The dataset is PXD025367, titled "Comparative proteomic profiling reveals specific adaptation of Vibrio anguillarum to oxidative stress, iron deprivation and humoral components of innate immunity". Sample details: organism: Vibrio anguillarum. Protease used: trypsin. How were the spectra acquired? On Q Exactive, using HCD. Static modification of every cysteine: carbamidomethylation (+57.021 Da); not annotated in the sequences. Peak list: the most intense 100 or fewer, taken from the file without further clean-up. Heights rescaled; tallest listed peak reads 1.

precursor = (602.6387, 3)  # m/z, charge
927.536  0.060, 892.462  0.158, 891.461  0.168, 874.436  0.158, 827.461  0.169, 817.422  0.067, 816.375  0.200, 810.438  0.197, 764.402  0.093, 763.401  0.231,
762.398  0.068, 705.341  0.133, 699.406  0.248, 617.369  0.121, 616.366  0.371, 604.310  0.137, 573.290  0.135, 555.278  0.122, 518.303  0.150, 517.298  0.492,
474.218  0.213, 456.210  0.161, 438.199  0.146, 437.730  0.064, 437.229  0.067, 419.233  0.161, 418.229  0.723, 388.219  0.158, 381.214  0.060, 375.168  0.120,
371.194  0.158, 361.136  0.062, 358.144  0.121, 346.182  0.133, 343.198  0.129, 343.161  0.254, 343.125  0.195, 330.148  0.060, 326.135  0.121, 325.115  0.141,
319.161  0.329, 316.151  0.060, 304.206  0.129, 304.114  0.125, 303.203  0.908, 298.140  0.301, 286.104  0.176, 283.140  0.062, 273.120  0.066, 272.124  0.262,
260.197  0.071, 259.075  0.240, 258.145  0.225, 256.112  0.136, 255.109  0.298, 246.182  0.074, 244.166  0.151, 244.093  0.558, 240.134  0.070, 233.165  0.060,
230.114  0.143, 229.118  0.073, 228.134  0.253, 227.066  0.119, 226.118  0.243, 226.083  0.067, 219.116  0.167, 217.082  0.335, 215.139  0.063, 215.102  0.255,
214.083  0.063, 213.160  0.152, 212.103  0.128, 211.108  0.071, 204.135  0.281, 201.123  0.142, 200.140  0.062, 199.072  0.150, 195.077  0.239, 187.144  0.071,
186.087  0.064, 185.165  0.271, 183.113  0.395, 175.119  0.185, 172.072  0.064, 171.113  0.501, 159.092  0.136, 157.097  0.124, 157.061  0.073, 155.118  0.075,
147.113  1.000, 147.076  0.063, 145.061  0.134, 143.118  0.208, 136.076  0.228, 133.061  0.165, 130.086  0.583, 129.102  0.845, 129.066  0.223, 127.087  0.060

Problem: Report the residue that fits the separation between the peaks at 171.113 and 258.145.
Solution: The observed gap, 87.032, agrees with the residue mass of serine (S), 87.032.

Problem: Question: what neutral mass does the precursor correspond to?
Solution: Multiplying (m/z − 1.00728) by 3 gives a neutral mass of 1804.894 Da.

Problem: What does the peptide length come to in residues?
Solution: Its length is 17 residues.

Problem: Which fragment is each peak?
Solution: {"147.11": "y1", "246.18": "y2", "303.20": "y3", "418.23": "y4", "517.30": "y5", "616.37": "y6", "763.40": "y7", "891.46": "y8", "171.11": "b2", "258.15": "b3", "474.22": "b5", "573.29": "b6", "816.38": "b8", "129.10": "y1-H2O", "130.09": "y1-NH3", "699.41": "y7-CH4SO", "827.46": "y8-CH4SO", "874.44": "y8-NH3", "437.23": "y8-H2O 2+", "240.13": "b3-H2O", "456.21": "b5-H2O", "555.28": "b6-H2O", "143.12": "a2", "272.12": "int VDG", "286.10": "int SSE-H2O", "298.14": "int SEV-H2O", "304.11": "int SSE", "316.15": "int SEV", "343.16": "int VDQ", "346.18": "int M[+15.9949]VV", "361.14": "int GSSE", "371.19": "int VVDG", "375.17": "int VQM[+15.9949]", "304.21": "y3 isotope", "419.23": "y4 isotope", "437.73": "y8-H2O 2+ isotope", "518.30": "y5 isotope", "617.37": "y6 isotope", "764.40": "y7 isotope", "892.46": "y8 isotope"}

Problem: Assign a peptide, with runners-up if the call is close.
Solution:
- LGSSEVDQVQM[+15.9949]VVDGVK: 0.99

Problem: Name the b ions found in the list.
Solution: b2, b3, b5, b6 and b8.

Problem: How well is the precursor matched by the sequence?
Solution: +3.6 ppm, based on a calculated m/z of 602.6365.